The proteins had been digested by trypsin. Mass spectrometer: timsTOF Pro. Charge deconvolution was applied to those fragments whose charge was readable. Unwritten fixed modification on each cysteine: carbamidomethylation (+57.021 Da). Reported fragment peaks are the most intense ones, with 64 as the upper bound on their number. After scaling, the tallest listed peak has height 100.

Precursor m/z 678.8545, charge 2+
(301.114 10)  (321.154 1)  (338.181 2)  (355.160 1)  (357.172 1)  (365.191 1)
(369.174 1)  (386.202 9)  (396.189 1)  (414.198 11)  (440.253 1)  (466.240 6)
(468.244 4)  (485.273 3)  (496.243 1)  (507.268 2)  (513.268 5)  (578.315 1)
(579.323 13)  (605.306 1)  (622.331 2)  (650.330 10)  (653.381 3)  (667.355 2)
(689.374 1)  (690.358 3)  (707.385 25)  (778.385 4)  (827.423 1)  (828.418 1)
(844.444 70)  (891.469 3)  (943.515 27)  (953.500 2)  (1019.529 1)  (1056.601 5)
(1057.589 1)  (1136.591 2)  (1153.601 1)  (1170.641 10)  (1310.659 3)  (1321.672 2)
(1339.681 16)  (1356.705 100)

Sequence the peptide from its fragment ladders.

With a charge of 2+, the precursor at m/z 678.8545 amounts to 1355.694 Da as a neutral molecule.

The y-ion series, read from the C-terminus, with a start of 19.018 (water plus a proton):
y2 338.181: +319.163 = a gap that may be R + Y (this step gives no order)
y3 466.240: +128.059 = Q
y4 579.323: +113.083 = L/I
y5 707.385: +128.062 = Q
y6 844.444: +137.059 = H
y7 943.515: +99.071 = V
y8 1056.601: +113.086 = L/I
y9 1170.641: +114.040 = N
Step from the last y ion to MH+: 186.06 = a gap that may be W, or A + D, or E + G (this step gives no order)

b series, read from the N-terminus, beginning at a proton (1.007):
b ion 301.114: +300.107 = a gap that may be H + Y, or N + W (this step gives no order)
b ion 414.198: +113.084 = L/I
b ion 513.268: +99.070 = V
b ion 650.330: +137.062 = H
b ion 778.385: +128.055 = Q
b ion 891.469: +113.084 = L/I
b ion 1019.529: +128.060 = Q
How far from the last b ion to MH+ minus water? 319.16 = a gap that may be R + Y (this step gives no order)

Reading, N- to C-terminus: (186.06 Da)NLVHQLQ(319.163 Da) (unresolved stretches are given as masses). Any L could be I.

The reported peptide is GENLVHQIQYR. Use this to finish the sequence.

GE accounts for the 186.06 gap (calc. 186.064).
YR accounts for the 319.163 gap (calc. 319.164).
The peptide's calculated mass is 1355.695 Da.

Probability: 99%
Fragment assignments: 301.11 b3, 321.15 y2-NH3, 338.18 y2, 386.20 a4, 396.19 b4-H2O, 414.20 b4, 466.24 y3, 485.27 a5, 496.24 b5-NH3, 507.27 int HQIQ, 513.27 b5, 579.32 y4, 622.33 a6, 650.33 b6, 690.36 y5-NH3, 707.39 y5, 778.39 b7, 827.42 y6-NH3, 844.44 y6, 891.47 b8, 943.52 y7, 1019.53 b9, 1056.60 y8, 1153.60 y9-NH3, 1170.64 y9, 1356.71 p